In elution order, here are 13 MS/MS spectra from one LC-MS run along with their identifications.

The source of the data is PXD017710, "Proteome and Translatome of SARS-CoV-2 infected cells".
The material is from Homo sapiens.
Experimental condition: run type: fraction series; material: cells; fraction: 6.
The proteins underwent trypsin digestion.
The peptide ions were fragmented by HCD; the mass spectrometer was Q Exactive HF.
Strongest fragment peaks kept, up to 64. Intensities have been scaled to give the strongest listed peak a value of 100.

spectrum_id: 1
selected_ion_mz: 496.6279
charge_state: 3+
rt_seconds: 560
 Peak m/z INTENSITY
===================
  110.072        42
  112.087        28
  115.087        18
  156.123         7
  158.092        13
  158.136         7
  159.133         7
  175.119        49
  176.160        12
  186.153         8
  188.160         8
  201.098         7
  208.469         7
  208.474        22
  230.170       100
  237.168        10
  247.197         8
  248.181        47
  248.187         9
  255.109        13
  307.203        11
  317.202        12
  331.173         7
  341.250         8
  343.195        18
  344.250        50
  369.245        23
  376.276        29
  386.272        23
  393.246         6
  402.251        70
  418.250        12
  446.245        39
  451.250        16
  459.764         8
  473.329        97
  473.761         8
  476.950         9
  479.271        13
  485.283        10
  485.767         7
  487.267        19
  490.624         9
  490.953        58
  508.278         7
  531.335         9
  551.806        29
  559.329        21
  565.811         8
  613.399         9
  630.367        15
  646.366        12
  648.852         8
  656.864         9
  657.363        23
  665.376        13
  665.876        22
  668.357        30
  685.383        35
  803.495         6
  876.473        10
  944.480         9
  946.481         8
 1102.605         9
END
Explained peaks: 376.276 [y1]; 473.329 [y2]; 237.168 [y2^2+]; 803.495 [y5]; 402.251 [y5^2+]; 459.764 [y6^2+]; 1102.605 [y8]; 551.806 [y8^2+]; 386.272 [b1]; 685.383 [b4]; 343.195 [b4^2+]; 508.278 [b7^2+]; 393.246 [y5-18^2+]; 451.250 [y6-17^2+]; 668.357 [b4-17]; 490.624 [precursor-18^3+]; 490.953 [precursor-17^3+]; 331.173 [int(SSR)]; 112.087 [immonium R-17]; 230.170 [tag ion]
Match: (+229.16)-RPSDSSRPK(+229.16) [99%]
Modifications: a TMT 6/10/11-plex tag on the N-terminus and a TMT 6/10/11-plex tag on K9 | Mass error: -0.2 ppm | Backbone bonds with an ion: 5 of 8 | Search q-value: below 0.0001 | Taxon: Homo sapiens | Measured neutral mass: 1486.862 Da | Residues the ladder does not order: P2-S3, S5-R7

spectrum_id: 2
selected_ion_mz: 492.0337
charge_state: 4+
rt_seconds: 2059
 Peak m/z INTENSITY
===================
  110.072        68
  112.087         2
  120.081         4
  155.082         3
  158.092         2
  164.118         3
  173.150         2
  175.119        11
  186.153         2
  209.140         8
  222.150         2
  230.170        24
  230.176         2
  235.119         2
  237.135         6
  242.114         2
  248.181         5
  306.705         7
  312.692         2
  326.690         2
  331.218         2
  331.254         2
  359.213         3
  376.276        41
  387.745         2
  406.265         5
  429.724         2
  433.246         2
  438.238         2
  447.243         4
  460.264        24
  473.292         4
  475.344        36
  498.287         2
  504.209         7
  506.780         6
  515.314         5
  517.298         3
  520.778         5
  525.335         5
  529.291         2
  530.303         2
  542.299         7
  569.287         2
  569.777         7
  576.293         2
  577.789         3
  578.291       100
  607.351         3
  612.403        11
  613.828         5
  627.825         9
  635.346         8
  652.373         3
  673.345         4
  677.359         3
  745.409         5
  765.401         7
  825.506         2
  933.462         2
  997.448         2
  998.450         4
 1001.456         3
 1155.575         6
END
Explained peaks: 376.276 [y1]; 475.344 [y2]; 612.403 [y3]; 306.705 [y3^2+]; 359.213 [b1]; 515.314 [b2]; 652.373 [b3]; 326.690 [b3^2+]; 447.243 [b6^2+]; 520.778 [b7^2+]; 1155.575 [b8]; 578.291 [b8^2+]; 627.825 [b9^2+]; 677.359 [b10^2+]; 498.287 [b2-17]; 635.346 [b3-17]; 438.238 [b6-18^2+]; 569.287 [b8-18^2+]; 569.777 [b8-17^2+]; 331.218 [a1]; 155.082 [int(PG)]; 209.140 [int(VH-28)]; 235.119 [int(HP)]; 237.135 [int(VH)]; 242.114 [int(PGS)]; 504.209 [int(PGSFD)]; 110.072 [immonium H]; 112.087 [immonium R-17]; 120.081 [immonium F]; 230.170 [tag ion]
Match: (+229.16)-ERHPGSFDVVHVK(+229.16) [99%]
Modifications: a TMT 6/10/11-plex tag on the N-terminus and a TMT 6/10/11-plex tag on K13 | Mass error: +3.0 ppm | Backbone bonds with an ion: 10 of 12 | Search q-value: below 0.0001 | Measured neutral mass: 1964.106 Da | Residues the ladder does not order: P4-S6

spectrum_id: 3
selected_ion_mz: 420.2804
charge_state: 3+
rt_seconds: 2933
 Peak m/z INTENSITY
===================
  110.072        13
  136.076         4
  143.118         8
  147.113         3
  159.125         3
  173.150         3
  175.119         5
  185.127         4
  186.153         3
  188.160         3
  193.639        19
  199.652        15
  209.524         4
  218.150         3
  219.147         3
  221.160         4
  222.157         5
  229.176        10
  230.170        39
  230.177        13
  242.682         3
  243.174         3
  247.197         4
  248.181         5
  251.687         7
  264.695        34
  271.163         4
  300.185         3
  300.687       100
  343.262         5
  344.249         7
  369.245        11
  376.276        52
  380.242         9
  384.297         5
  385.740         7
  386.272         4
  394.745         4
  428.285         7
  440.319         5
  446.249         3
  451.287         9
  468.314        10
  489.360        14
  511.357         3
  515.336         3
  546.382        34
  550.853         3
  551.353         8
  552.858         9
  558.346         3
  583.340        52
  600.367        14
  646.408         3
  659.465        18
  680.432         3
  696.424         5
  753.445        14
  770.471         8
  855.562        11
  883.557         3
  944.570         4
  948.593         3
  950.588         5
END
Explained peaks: 376.276 [y1]; 489.360 [y2]; 546.382 [y3]; 659.465 [y4]; 386.272 [b1]; 193.639 [b1^2+]; 243.174 [b2^2+]; 600.367 [b3]; 300.687 [b3^2+]; 770.471 [b5]; 385.740 [b5^2+]; 883.557 [b6]; 468.314 [b2-17]; 583.340 [b3-17]; 696.424 [b4-17]; 753.445 [b5-17]; 855.562 [a6]; 230.170 [tag ion]
Match: (+229.16)-RVDIGLK(+229.16) [99%]
Modifications: a TMT 6/10/11-plex tag on the N-terminus and a TMT 6/10/11-plex tag on K7 | Mass error: +1.5 ppm | Backbone bonds with an ion: 6 of 6 | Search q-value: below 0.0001 | Taxon: Homo sapiens | Measured neutral mass: 1257.819 Da | Residues the ladder does not order: none

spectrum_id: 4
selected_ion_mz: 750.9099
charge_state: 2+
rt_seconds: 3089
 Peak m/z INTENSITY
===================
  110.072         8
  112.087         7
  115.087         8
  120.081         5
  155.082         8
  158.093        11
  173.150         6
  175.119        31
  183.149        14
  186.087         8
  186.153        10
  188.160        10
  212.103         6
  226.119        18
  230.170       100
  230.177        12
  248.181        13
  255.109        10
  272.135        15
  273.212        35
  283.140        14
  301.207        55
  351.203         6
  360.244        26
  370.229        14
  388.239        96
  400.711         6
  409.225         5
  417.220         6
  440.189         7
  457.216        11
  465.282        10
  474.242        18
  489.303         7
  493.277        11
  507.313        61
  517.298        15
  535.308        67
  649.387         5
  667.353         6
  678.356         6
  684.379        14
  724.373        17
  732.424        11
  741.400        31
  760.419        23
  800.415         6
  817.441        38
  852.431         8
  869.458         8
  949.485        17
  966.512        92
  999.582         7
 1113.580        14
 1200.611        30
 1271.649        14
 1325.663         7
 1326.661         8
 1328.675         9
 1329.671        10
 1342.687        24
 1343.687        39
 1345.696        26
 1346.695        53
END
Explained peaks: 175.119 [y1]; 417.220 [y4]; 474.242 [y5]; 684.379 [y7]; 741.400 [y8]; 869.458 [y9]; 966.512 [y10]; 1113.580 [y11]; 1200.611 [y12]; 301.207 [b1]; 388.239 [b2]; 535.308 [b3]; 760.419 [b5]; 817.441 [b6]; 158.093 [y1-17]; 272.135 [y2-17]; 457.216 [y5-17]; 667.353 [y7-17]; 724.373 [y8-17]; 852.431 [y9-17]; 949.485 [y10-17]; 370.229 [b2-18]; 517.298 [b3-18]; 800.415 [b6-17]; 273.212 [a1]; 360.244 [a2]; 507.313 [a3]; 732.424 [a5]; 155.082 [int(GP)]; 186.087 [int(QG)]; 226.119 [int(PQ)]; 283.140 [int(PQG)]; 493.277 [int(PQGPI)]; 112.087 [immonium R-17]; 120.081 [immonium F]; 230.170 [tag ion]
Match: (+229.16)-ASFPQGPIGGANR [99%]
Modifications: a TMT 6/10/11-plex tag on the N-terminus | Mass error: +0.3 ppm | Backbone bonds with an ion: 9 of 12 | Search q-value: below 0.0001 | Taxon: Homo sapiens | Measured neutral mass: 1499.805 Da | Residues the ladder does not order: P7-I8, G10-N12

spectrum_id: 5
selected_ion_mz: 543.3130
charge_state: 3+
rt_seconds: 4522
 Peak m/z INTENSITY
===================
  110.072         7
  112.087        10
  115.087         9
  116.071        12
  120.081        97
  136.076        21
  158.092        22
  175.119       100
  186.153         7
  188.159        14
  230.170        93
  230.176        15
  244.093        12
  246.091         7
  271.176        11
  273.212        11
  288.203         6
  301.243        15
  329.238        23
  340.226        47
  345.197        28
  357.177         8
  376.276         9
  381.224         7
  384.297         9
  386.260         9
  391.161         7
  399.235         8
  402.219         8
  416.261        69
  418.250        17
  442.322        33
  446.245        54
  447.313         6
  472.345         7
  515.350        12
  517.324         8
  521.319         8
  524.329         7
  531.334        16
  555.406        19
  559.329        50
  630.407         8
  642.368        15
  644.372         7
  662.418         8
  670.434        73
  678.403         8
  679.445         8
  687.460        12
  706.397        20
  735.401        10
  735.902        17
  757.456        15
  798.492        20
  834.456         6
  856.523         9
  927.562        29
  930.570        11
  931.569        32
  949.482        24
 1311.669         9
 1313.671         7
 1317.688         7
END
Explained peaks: 175.119 [y1]; 679.445 [y3]; 340.226 [y3^2+]; 642.368 [y8^2+]; 345.197 [b1]; 446.245 [b2]; 559.329 [b3]; 706.397 [b4]; 834.456 [b5]; 949.482 [b6]; 158.092 [y1-17]; 515.350 [y2-17]; 662.418 [y3-17]; 418.250 [a2]; 531.334 [a3]; 678.403 [a4]; 244.093 [int(QD)]; 391.161 [int(FQD)]; 112.087 [immonium R-17]; 120.081 [immonium F]; 230.170 [tag ion]
Match: (+229.16)-DTLFQDFK(+229.16)R [99%]
Modifications: a TMT 6/10/11-plex tag on the N-terminus and a TMT 6/10/11-plex tag on K8 | Mass error: +2.2 ppm | Backbone bonds with an ion: 7 of 8 | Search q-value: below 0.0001 | Taxon: Homo sapiens | Measured neutral mass: 1626.917 Da | Residues the ladder does not order: F7-K8

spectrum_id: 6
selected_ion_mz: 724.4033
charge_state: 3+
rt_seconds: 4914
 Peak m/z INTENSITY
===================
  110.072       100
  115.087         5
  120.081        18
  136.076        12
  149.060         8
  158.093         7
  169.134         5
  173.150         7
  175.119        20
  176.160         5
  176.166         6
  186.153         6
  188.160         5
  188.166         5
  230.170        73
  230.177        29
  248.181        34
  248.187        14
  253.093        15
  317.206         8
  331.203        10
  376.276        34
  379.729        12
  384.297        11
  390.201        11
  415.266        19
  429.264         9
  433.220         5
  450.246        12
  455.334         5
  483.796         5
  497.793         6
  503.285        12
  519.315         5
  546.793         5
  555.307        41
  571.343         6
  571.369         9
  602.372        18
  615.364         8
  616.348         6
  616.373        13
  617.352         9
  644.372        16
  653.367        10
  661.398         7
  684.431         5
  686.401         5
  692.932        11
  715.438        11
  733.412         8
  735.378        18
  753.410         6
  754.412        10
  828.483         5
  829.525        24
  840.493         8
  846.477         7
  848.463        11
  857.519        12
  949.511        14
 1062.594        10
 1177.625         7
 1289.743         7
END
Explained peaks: 175.119 [y1]; 450.246 [y4]; 735.378 [y7]; 848.463 [y8]; 949.511 [y9]; 1062.594 [y10]; 1177.625 [y11]; 661.398 [b3]; 331.203 [b3^2+]; 379.729 [b4^2+]; 857.519 [b5]; 429.264 [b5^2+]; 497.793 [b6^2+]; 555.307 [b7^2+]; 158.093 [y1-17]; 433.220 [y4-17]; 644.372 [b3-17]; 840.493 [b5-17]; 546.793 [b7-17^2+]; 653.367 [b9-18^2+]; 829.525 [a5]; 253.093 [int(HD)]; 110.072 [immonium H]; 120.081 [immonium F]; 230.170 [tag ion]
Match: (+229.16)-RFQPVHDLTIGVEFGAR [99%]
Modifications: a TMT 6/10/11-plex tag on the N-terminus | Mass error: +1.4 ppm | Backbone bonds with an ion: 10 of 16 | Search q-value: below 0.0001 | Measured neutral mass: 2170.188 Da | Residues the ladder does not order: R1-Q3, G11-E13, F14-A16

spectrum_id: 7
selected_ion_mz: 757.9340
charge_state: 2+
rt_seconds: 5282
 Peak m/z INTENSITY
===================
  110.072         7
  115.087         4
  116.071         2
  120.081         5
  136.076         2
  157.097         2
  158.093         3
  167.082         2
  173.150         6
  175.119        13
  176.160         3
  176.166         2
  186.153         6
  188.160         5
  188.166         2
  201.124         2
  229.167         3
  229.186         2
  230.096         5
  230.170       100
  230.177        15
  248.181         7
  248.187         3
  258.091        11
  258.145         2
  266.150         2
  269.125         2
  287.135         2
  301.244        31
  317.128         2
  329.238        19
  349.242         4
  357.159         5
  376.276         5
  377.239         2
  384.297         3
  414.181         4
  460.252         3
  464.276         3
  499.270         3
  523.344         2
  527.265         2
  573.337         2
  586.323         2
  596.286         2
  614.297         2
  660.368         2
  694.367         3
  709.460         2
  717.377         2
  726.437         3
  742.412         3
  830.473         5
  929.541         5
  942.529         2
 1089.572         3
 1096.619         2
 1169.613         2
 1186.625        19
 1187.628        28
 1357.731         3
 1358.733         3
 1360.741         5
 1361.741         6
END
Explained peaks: 175.119 [y1]; 460.252 [y4]; 573.337 [y5]; 660.368 [y6]; 830.473 [y8]; 929.541 [y9]; 1089.572 [y10]; 1186.625 [y11]; 329.238 [b1]; 586.323 [b3]; 742.412 [b5]; 942.529 [b7]; 158.093 [y1-17]; 287.135 [y2-17]; 301.244 [a1]; 258.145 [int(GLS)]; 317.128 [int(C(+57.02)VG)]; 357.159 [int(PC(+57.02)V)]; 414.181 [int(PC(+57.02)VG)]; 527.265 [int(PC(+57.02)VGL)]; 614.297 [int(PC(+57.02)VGLS)]; 230.170 [tag ion]
Match: (+229.16)-VPC(+57.02)VGLSIGVER [99%]
Modifications: a TMT 6/10/11-plex tag on the N-terminus and carbamidomethylation on C3 | Mass error: +3.0 ppm | Backbone bonds with an ion: 9 of 11 | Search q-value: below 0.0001 | Measured neutral mass: 1513.853 Da | Residues the ladder does not order: G9-E11

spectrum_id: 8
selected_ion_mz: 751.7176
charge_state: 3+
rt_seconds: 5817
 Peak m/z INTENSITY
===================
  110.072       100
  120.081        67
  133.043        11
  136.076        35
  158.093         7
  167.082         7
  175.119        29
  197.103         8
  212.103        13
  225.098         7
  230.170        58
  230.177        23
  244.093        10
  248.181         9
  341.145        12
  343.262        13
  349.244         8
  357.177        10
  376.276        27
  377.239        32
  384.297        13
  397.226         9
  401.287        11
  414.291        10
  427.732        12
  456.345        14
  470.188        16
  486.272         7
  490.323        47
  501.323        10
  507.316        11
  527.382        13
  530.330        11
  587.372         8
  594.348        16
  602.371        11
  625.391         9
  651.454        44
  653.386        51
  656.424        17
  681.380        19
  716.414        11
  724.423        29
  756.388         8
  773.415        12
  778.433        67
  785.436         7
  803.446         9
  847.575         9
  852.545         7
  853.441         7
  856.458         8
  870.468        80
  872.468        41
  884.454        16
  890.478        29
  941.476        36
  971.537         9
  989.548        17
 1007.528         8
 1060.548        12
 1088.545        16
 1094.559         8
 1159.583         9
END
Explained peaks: 175.119 [y1]; 401.287 [y3]; 530.330 [y4]; 773.415 [y6]; 870.468 [y7]; 1007.528 [y8]; 1094.559 [y9]; 377.239 [b1]; 490.323 [b2]; 653.386 [b3]; 724.423 [b4]; 884.454 [b5]; 941.476 [b6]; 1088.545 [b7]; 1159.583 [b8]; 158.093 [y1-17]; 756.388 [y6-17]; 853.441 [y7-17]; 349.244 [a1]; 625.391 [a3]; 856.458 [a5]; 1060.548 [a7]; 197.103 [int(SH-28)]; 212.103 [int(PN)]; 225.098 [int(SH)]; 244.093 [int(NE)]; 341.145 [int(PNE)]; 470.188 [int(PNEE)]; 110.072 [immonium H]; 120.081 [immonium F]; 133.043 [immonium C(cam)]; 136.076 [immonium Y]; 230.170 [tag ion]
Match: (+229.16)-FLYAC(+57.02)GFASHPNEELLR [99%]
Modifications: a TMT 6/10/11-plex tag on the N-terminus and carbamidomethylation on C5 | Mass error: +2.6 ppm | Backbone bonds with an ion: 14 of 16 | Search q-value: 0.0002 | Taxon: Homo sapiens | Measured neutral mass: 2252.131 Da | Residues the ladder does not order: N12-E13

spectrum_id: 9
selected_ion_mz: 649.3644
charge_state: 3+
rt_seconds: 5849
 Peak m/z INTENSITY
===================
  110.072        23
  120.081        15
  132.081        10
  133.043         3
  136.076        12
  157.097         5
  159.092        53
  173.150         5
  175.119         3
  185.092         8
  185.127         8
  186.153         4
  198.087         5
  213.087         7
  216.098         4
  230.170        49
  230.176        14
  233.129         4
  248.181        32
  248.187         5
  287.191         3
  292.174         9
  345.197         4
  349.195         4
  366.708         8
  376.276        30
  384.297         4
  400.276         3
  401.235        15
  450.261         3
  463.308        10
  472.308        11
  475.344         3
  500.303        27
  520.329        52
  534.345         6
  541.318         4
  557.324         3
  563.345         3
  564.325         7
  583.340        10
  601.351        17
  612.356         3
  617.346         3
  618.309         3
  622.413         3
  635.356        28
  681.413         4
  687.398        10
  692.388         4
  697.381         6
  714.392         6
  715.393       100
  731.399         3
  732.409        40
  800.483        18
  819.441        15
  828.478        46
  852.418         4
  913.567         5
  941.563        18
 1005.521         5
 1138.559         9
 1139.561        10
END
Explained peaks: 376.276 [y1]; 463.308 [y2]; 520.329 [y3]; 635.356 [y4]; 732.409 [y5]; 366.708 [y5^2+]; 819.441 [y6]; 1005.521 [y7]; 287.191 [b1]; 401.235 [b3]; 500.303 [b4]; 601.351 [b5]; 715.393 [b6]; 828.478 [b7]; 941.563 [b8]; 617.346 [y4-18]; 714.392 [y5-18]; 583.340 [b5-18]; 697.381 [b6-18]; 472.308 [a4]; 687.398 [a6]; 800.483 [a7]; 913.567 [a8]; 157.097 [int(GV)]; 185.092 [int(SP)]; 198.087 [int(TN-18)]; 213.087 [int(PD)]; 216.098 [int(TN)]; 159.092 [immonium W]; 230.170 [tag ion]
Match: (+229.16)-GGGVTNLLWSPDGSK(+229.16) [99%]
Modifications: a TMT 6/10/11-plex tag on the N-terminus and a TMT 6/10/11-plex tag on K15 | Mass error: +2.0 ppm | Backbone bonds with an ion: 13 of 14 | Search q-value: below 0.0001 | Taxon: Homo sapiens | Measured neutral mass: 1945.071 Da | Residues the ladder does not order: none

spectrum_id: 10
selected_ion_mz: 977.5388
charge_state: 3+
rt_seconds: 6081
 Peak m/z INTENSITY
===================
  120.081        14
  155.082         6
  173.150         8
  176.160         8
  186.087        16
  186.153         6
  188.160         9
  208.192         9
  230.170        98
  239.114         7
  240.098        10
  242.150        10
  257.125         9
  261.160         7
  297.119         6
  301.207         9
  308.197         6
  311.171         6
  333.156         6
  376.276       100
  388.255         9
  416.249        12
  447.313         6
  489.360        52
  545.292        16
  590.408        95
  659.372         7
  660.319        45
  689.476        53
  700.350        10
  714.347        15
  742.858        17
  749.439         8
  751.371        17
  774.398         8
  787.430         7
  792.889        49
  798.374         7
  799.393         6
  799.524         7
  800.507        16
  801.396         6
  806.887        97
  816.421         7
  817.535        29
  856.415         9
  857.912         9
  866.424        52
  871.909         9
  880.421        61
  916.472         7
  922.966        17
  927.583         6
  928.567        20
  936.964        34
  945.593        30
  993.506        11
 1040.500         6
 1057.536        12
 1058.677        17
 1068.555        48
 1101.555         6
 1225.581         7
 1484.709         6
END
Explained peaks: 376.276 [y1]; 489.360 [y2]; 590.408 [y3]; 689.476 [y4]; 817.535 [y5]; 945.593 [y6]; 1058.677 [y7]; 416.249 [b1]; 545.292 [b2]; 660.319 [b3]; 816.421 [b4]; 1057.536 [b7]; 714.347 [b11^2+]; 1484.709 [b12]; 742.858 [b12^2+]; 806.887 [b13^2+]; 880.421 [b14^2+]; 936.964 [b15^2+]; 993.506 [b16^2+]; 799.524 [y5-18]; 800.507 [y5-17]; 927.583 [y6-18]; 928.567 [y6-17]; 799.393 [b4-17]; 856.415 [b5-17]; 1040.500 [b7-17]; 1225.581 [b9-17]; 798.374 [b13-17^2+]; 871.909 [b14-17^2+]; 388.255 [a1]; 155.082 [int(GP)]; 186.087 [int(GQ)]; 242.150 [int(IQ)]; 257.125 [int(QQ)]; 261.160 [int(FL)]; 333.156 [int(GQF)]; 120.081 [immonium F]; 230.170 [tag ion]
Match: (+229.16)-WEDRGPSGQGQGQFLIQQVTLK(+229.16) [99%]
Modifications: a TMT 6/10/11-plex tag on the N-terminus and a TMT 6/10/11-plex tag on K22 | Mass error: +4.4 ppm | Backbone bonds with an ion: 16 of 21 | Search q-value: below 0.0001 | Taxon: Homo sapiens | Measured neutral mass: 2929.595 Da | Residues the ladder does not order: G5-S7, G8-Q11

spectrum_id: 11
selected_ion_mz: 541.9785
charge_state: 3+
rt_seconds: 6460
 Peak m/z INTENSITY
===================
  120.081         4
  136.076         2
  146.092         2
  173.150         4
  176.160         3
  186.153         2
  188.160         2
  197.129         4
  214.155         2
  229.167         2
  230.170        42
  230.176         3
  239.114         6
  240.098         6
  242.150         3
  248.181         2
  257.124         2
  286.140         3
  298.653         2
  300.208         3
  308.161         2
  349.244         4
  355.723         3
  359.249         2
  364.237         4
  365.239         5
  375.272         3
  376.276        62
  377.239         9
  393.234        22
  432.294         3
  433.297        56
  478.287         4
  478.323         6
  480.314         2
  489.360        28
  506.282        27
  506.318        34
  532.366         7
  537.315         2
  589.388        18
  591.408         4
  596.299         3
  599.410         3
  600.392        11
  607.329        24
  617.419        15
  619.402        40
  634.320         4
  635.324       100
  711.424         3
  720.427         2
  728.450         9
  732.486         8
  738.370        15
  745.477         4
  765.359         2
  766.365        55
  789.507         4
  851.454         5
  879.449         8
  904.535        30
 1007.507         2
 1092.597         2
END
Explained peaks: 376.276 [y1]; 489.360 [y2]; 617.419 [y3]; 745.477 [y4]; 377.239 [b1]; 506.282 [b2]; 635.324 [b3]; 766.365 [b4]; 879.449 [b5]; 1007.507 [b6]; 359.249 [y1-17]; 599.410 [y3-18]; 600.392 [y3-17]; 728.450 [y4-17]; 349.244 [a1]; 478.287 [a2]; 607.329 [a3]; 738.370 [a4]; 851.454 [a5]; 214.155 [int(IQ-28)]; 242.150 [int(IQ)]; 257.124 [int(QQ)]; 120.081 [immonium F]; 230.170 [tag ion]
Match: (+229.16)-FEEMIQQIK(+229.16) [99%]
Modifications: a TMT 6/10/11-plex tag on the N-terminus and a TMT 6/10/11-plex tag on K9 | Mass error: +1.8 ppm | Backbone bonds with an ion: 8 of 8 | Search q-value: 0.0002 | Taxon: Homo sapiens | Measured neutral mass: 1622.914 Da | Residues the ladder does not order: none
Apparently also in the isolation window: (+229.16)-YIIIGDMGVGK(+229.16)/3 at m/z 541.99, with 433.297 [y2]; 506.318 [b2]; 532.366 [y3]; 589.388 [y4]; 619.402 [b3]; 720.427 [y5]; 732.486 [b4]; 789.507 [b5]; 904.535 [b6]; 1092.597 [b8]

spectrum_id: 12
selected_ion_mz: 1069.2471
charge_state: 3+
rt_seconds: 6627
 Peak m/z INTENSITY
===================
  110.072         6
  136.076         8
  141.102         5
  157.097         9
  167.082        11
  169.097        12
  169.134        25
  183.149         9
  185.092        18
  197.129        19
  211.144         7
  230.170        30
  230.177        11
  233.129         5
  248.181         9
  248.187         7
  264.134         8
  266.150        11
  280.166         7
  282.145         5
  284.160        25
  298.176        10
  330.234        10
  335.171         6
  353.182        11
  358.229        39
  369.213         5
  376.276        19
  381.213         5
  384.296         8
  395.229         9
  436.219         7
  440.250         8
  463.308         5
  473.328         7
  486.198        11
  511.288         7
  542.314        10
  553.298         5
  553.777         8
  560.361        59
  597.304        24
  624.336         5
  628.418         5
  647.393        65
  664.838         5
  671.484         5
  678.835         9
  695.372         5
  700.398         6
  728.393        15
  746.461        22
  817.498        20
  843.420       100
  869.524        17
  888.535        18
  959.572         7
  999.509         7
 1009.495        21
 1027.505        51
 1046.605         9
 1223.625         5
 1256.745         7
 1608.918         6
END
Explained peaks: 376.276 [y1]; 463.308 [y2]; 560.361 [y3]; 647.393 [y4]; 746.461 [y5]; 817.498 [y6]; 888.535 [y7]; 959.572 [y8]; 1046.605 [y9]; 1256.745 [y11]; 1608.918 [y15]; 358.229 [b1]; 542.314 [b3]; 728.393 [b4]; 843.420 [b5]; 1027.505 [b7]; 1223.625 [b9]; 1009.495 [b7-18]; 330.234 [a1]; 700.398 [a4]; 999.509 [a7]; 141.102 [int(PA-28)]; 157.097 [int(PS-28)]; 167.082 [int(PS-18)]; 169.097 [int(PA)]; 169.134 [int(PV-28)]; 183.149 [int(PL-28)]; 185.092 [int(PS)]; 197.129 [int(PV)]; 211.144 [int(PL)]; 264.134 [int(PSP-18)]; 266.150 [int(PAP)]; 280.166 [int(TVP-18)]; 282.145 [int(PSP)]; 284.160 [int(SPV)]; 298.176 [int(TVP)]; 353.182 [int(PAPS)]; 369.213 [int(TVPA)]; 381.213 [int(PSPV)]; 395.229 [int(PSPL)]; 440.250 [int(PLSAA)]; 486.198 [int(PSWD)]; 511.288 [int(PLSAAA)]; 553.298 [int(PSPLSA)]; 230.170 [tag ion]
Match: (+229.16)-QPSWDPSPVSSTVPAPSPLSAAAVSPSK(+229.16) [99%]
Modifications: a TMT 6/10/11-plex tag on the N-terminus and a TMT 6/10/11-plex tag on K28 | Mass error: +3.8 ppm | Backbone bonds with an ion: 17 of 27 | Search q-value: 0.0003 | Taxon: Homo sapiens | Measured neutral mass: 3204.719 Da | Residues the ladder does not order: P2-S3, P6-S7, P8-V9, S10-V13, P14-S17, P18-L19

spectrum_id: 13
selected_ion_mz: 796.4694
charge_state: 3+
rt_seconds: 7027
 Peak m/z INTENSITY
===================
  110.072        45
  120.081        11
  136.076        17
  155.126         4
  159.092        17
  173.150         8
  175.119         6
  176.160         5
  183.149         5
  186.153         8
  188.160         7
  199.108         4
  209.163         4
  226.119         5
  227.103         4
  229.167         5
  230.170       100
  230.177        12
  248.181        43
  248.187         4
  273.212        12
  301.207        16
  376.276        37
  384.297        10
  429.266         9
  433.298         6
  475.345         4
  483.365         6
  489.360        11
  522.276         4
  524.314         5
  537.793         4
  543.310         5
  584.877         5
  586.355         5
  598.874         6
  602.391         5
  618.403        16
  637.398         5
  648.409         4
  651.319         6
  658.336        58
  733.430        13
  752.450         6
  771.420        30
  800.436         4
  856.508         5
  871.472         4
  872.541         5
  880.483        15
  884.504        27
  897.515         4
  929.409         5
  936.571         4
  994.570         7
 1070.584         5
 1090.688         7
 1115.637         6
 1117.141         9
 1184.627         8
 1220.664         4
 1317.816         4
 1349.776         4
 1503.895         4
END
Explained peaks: 376.276 [y1]; 489.360 [y2]; 618.403 [y3]; 733.430 [y4]; 1090.688 [y5]; 602.391 [y6^2+]; 1317.816 [y7]; 1503.895 [y8]; 752.450 [y8^2+]; 301.207 [b1]; 429.266 [b2]; 543.310 [b3]; 658.336 [b4]; 771.420 [b5]; 884.504 [b6]; 1070.584 [b7]; 1184.627 [b8]; 273.212 [a1]; 856.508 [a6]; 159.092 [immonium W]; 230.170 [tag ion]
Match: (+229.16)-AQNDLIWNIK(+229.16)DELK(+229.16) [99%]
Modifications: a TMT 6/10/11-plex tag on the N-terminus, a TMT 6/10/11-plex tag on K10 and a TMT 6/10/11-plex tag on K14 | Mass error: +1.5 ppm | Backbone bonds with an ion: 13 of 13 | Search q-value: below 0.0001 | Taxon: Homo sapiens | Measured neutral mass: 2386.386 Da | Residues the ladder does not order: none